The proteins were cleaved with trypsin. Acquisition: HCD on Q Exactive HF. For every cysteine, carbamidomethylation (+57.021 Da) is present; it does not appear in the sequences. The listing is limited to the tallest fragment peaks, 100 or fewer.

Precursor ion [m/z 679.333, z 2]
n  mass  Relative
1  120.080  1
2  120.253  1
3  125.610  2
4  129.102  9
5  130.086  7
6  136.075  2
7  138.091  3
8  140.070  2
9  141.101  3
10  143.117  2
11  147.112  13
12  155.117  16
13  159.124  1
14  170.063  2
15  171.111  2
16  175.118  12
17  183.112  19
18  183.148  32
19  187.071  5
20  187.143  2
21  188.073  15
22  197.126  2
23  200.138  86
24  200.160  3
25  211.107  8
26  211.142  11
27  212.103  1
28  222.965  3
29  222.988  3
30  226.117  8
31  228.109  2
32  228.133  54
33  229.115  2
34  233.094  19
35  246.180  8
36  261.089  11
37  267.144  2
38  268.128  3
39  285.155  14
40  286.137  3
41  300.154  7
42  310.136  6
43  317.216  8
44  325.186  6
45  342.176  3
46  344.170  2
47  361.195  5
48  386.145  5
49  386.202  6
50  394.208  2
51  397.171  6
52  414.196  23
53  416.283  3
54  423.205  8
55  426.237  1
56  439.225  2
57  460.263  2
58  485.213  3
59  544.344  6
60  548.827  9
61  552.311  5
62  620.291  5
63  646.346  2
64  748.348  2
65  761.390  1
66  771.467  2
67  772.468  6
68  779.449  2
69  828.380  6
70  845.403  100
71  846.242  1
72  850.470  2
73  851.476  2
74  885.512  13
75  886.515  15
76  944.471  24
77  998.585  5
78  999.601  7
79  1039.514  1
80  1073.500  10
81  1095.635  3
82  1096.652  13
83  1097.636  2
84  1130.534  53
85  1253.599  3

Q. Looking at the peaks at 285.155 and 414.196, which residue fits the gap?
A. The separation is 129.041, consistent with glutamate (E) at residue mass 129.043.

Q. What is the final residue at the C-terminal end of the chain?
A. The residue is arginine (R).

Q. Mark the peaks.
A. [(175.118, "y(1) +R"), (361.195, "y(2) +W"), (460.263, "y(3) +V"), (620.291, "y(4) +C"), (748.348, "y(5) +Q"), (845.403, "y(6) +P"), (423.205, "y(6)(2+)"), (944.471, "y(7) +V"), (1073.500, "y(8) +E"), (1130.534, "y(9) +G"), (228.133, "b(2) +NL"), (285.155, "b(3) +G"), (414.196, "b(4) +E"), (344.170, "y(2)-NH3"), (828.380, "y(6)-NH3"), (211.107, "b(2)-NH3"), (267.144, "b(3)-H2O"), (268.128, "b(3)-NH3"), (397.171, "b(4)-NH3"), (200.138, "a(2)"), (386.202, "a(4)"), (143.117, "int. LG-CO"), (171.111, "int. LG"), (187.071, "int. GE"), (197.126, "int. VP"), (226.117, "int. PQ"), (229.115, "int. EV"), (286.137, "int. GEV"), (300.154, "int. LGE"), (325.186, "int. VPQ"), (386.145, "int. PQC"), (485.213, "int. VPQC")]

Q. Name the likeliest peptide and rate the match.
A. NLGEVPQCVWR
Certainty: confident
Probable second peptide in the scan: MEPLNNLQVAVK/2 at m/z 678.37, with y(1) 147.112, y(2) 246.180, b(2) 261.089, y(3) 317.216, y(4) 416.283, y(5) 544.344, y(7) 771.467, y(8) 885.512, b(9) 1039.514